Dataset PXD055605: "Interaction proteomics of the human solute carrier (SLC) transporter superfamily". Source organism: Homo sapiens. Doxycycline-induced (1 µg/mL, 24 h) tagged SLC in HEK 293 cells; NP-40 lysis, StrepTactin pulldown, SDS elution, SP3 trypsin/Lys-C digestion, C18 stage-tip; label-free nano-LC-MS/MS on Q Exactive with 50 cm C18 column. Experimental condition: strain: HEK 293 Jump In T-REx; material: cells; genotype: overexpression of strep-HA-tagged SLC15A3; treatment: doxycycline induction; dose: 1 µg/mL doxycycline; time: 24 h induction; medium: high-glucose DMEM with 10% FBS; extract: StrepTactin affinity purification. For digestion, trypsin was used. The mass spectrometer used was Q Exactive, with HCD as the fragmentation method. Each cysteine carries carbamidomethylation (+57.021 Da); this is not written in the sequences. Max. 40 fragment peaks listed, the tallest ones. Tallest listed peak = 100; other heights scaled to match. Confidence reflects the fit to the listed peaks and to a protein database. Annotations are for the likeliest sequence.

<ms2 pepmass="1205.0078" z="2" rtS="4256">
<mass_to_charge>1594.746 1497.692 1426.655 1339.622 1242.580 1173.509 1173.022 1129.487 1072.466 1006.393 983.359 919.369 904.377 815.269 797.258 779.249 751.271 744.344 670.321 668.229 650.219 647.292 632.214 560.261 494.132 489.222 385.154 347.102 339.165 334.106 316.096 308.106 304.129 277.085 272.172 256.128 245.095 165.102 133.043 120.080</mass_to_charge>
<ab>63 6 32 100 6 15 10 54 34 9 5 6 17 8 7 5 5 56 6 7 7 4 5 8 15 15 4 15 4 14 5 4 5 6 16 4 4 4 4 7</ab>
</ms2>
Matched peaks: 272.17 [y2 +PR], 489.22 [y4 +GC], 560.26 [y5 +A], 647.29 [y6 +S], 744.34 [y7 +P], 904.38 [y8 +C], 1072.47 [y10 +PA], 1129.49 [y11 +G], 1242.58 [y12 +L], 1339.62 [y13 +P], 670.32 [y13²⁺], 1426.66 [y14 +S], 1497.69 [y15 +A], 1594.75 [y16 +P], 668.23 [b6], 815.27 [b7 +M[Oxidation]], 983.36 [b9 +PA], 304.13 [b3-H2O], 650.22 [b6-H2O], 751.27 [b7-CH4SO], 797.26 [b7-H2O], 1006.39 [b10-CH4SO], 245.10 [int. M[Oxidation]P], 256.13 [int. PAS], 277.09 [int. EM[Oxidation]], 308.11 [int. FC], 316.10 [int. GEM[Oxidation]-H2O], 334.11 [int. GEM[Oxidation]], 347.10 [int. CGE], 120.08 [imm F], 133.04 [imm C(cam)]
Rank 1: SSFCGEM[Oxidation]PASPLGPACPSAGCPR
Confidence in the match: 0.99
Modified residues: oxidation on M7 | Theoretical neutral mass: 2408.0018 Da | From protein: Solute carrier family 15 member 3 (SLC15A3, Q8IY34) | Protein positions: 128-150 | Organism: Homo sapiens | Order not fixed by the main ion series: S1-E6, P14-A15, G20-C21, P22-R23